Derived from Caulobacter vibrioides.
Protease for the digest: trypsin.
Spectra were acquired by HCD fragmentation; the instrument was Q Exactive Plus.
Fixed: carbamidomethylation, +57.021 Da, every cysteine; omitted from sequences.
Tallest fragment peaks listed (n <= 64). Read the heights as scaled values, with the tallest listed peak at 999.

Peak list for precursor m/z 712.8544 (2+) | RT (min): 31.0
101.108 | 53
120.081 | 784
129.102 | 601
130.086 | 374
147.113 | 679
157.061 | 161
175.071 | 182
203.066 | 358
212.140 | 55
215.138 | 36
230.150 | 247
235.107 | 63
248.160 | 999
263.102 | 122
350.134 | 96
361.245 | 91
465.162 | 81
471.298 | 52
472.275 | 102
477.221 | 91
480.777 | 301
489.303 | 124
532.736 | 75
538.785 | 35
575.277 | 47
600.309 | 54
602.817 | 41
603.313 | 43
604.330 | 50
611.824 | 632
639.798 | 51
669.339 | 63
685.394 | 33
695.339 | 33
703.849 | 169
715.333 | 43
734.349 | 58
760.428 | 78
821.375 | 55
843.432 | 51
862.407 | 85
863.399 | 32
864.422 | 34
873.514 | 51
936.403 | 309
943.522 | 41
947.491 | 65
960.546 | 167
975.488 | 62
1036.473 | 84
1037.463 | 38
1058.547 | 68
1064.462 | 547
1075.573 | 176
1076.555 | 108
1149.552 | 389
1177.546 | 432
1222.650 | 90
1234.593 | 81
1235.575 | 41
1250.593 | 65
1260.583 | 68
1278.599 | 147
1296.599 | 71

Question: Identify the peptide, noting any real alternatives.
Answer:
1. SDFDSLRDQITK (prob. 0.99)

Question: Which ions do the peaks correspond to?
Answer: 147.113 -> y1; 248.160 -> y2; 361.245 -> y3; 489.303 -> y4; 604.330 -> y5; 760.428 -> y6; 873.514 -> y7; 960.546 -> y8; 480.777 -> y8++; 1075.573 -> y9; 1222.650 -> y10; 611.824 -> y10++; 669.339 -> y11++; 203.066 -> b2; 350.134 -> b3; 465.162 -> b4; 821.375 -> b7; 936.403 -> b8; 1064.462 -> b9; 532.736 -> b9++; 1177.546 -> b10; 1278.599 -> b11; 639.798 -> b11++; 129.102 -> y1-H2O; 130.086 -> y1-NH3; 230.150 -> y2-H2O; 472.275 -> y4-NH3; 943.522 -> y8-NH3; 1058.547 -> y9-NH3; 602.817 -> y10-H2O++; 603.313 -> y10-NH3++; 1260.583 -> b11-H2O; 175.071 -> a2; 1036.473 -> a9; 1149.552 -> a10; 1250.593 -> a11; 703.849 -> p-H2O++; 215.138 -> internal-IT; 235.107 -> internal-DF-CO; 263.102 -> internal-DF; 101.108 -> imm. K; 120.081 -> imm. F

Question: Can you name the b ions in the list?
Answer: b2, b3, b4, b7, b8, b9, b10 and b11.

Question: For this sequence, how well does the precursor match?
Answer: theoretical_mz=712.8544; error=-0.1 ppm.